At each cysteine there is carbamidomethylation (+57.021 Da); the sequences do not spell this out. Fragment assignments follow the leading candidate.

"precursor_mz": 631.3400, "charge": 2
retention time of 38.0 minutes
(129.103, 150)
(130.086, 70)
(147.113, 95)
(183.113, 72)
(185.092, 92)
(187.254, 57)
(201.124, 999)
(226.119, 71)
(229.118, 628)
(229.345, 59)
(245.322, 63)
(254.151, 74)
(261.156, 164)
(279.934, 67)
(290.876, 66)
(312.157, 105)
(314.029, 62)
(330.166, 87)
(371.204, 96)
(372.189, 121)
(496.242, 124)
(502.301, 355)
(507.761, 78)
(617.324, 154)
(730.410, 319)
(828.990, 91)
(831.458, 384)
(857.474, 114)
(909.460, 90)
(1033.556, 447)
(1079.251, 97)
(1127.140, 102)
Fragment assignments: 147.113 y1 +K; 261.156 y2 +N; 502.301 y4 +IQ; 617.324 y5 +N[+0.9840]; 730.410 y6 +L; 831.458 y7 +T; 1033.556 y9 +TT; 229.118 b2 +VE; 330.166 b3 +T; 129.103 y1-18; 130.086 y1-17; 371.204 y3-18; 372.189 y3-17; 312.157 b3-18; 201.124 a2
Shortlist:
- VETTTLN[+0.9840]IQNK [probable]
Explained intensity: 75%
Bonds covered: 8 of 10
Protein match: Syndecan-2 (SDC2, P34741)
Taxon: Homo sapiens
Measured neutral mass: 1260.665 Da
Order not fixed by the main ion series: V1-E2, I8-Q9

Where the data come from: The sample derives from Homo sapiens. Peptides were produced with trypsin as the protease. Fragmentation = HCD.